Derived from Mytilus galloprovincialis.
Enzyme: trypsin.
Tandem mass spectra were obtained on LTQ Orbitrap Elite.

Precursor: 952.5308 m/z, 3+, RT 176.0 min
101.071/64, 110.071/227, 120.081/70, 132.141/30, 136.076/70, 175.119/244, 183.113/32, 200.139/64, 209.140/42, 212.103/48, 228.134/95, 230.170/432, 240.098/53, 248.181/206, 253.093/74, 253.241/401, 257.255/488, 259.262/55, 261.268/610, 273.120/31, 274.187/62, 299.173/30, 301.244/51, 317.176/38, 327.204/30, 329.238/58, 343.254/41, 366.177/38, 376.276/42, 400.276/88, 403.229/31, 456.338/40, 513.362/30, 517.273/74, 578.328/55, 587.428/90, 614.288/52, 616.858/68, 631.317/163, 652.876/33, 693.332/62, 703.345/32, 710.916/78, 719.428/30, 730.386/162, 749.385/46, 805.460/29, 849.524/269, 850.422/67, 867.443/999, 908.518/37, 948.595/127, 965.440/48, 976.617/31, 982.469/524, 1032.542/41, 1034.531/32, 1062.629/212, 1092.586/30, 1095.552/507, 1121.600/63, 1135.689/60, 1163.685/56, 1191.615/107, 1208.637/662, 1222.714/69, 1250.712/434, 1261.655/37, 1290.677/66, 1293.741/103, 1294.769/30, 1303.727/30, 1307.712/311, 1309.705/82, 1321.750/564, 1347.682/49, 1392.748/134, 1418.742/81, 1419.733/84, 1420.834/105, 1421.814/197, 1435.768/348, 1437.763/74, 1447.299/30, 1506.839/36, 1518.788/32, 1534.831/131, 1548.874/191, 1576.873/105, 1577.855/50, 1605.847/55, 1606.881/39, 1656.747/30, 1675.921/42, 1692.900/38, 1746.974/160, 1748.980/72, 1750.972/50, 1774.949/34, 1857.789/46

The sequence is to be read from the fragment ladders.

From precursor m/z 952.5308 and charge 3+, the neutral mass comes to 2854.571 Da.

y ladder as read from the C-terminus, with water plus a proton (19.018) as the base:
y1 175.119: +156.101 = R
y3 403.229: +228.110 = a gap that could be D + L/I, or E + V, or M + P
y4 517.273: +114.044 = N
y5 631.317: +114.044 = N
y6 730.386: +99.069 = V
y7 867.443: +137.057 = H
y8 982.469: +115.026 = D
y9 1095.552: +113.083 = L/I
y10 1208.637: +113.085 = L/I
y11 1307.712: +99.075 = V
y12 1435.768: +128.056 = Q
y13 1534.831: +99.063 = V
y15 1692.900: +158.069 = a gap that could be A + S, or G + T
Gap from the last y ion to MH+: 1162.68 = a gap of unknown composition

From a start of one proton (1.007), the b ions read from the N-terminal end:
b1 587.428: +586.421 = K(+229.16) with the terminal +229.16
b3 849.524: +262.096 = a gap that could be D + F, or M + M
b4 948.595: +99.071 = V
b5 1062.629: +114.034 = N
b6 1163.685: +101.056 = T
b7 1250.712: +87.027 = S
b8 1321.750: +71.038 = A
b9 1420.834: +99.084 = V
b10 1548.874: +128.040 = Q

Together the steps give (tmt)-K(tmt)[gap 262.096]VNTSAVQVLLDHVNN[gap 228.110]R, with each open stretch written as its mass. L stands for leucine or isoleucine, which have the same mass.

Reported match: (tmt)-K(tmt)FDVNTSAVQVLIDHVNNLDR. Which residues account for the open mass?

FD weighs 262.095, for the gap of 262.096.
LD weighs 228.111, for the gap of 228.110.
Its calculated mass is 2854.571 Da, and the precursor gives 2854.571.

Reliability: 0.99
Identified fragments: 101.071 (immonium Q), 110.071 (immonium H), 120.081 (immonium F), 175.119 (y1), 200.139 (int VQ-CO), 228.134 (int VQ), 230.170 (tag ion), 253.093 (int DH), 273.120 (y2-NH3), 299.173 (int AVQ), 327.204 (int VQV), 366.177 (int IDH), 403.229 (y3), 517.273 (y4), 587.428 (b1), 614.288 (y5-NH3), 616.858 (b7-H2O(2+)), 631.317 (y5), 710.916 (b9(2+)), 730.386 (y6), 849.524 (b3), 850.422 (y7-NH3), 867.443 (y7), 948.595 (b4), 965.440 (y8-NH3), 982.469 (y8), 1062.629 (b5), 1095.552 (y9), 1135.689 (a6), 1163.685 (b6), 1191.615 (y10-NH3), 1208.637 (y10), 1222.714 (a7), 1250.712 (b7), 1290.677 (y11-NH3), 1303.727 (b8-H2O), 1307.712 (y11), 1321.750 (b8), 1418.742 (y12-NH3), 1420.834 (b9), 1435.768 (y12), 1534.831 (y13), 1548.874 (b10), 1692.900 (y15)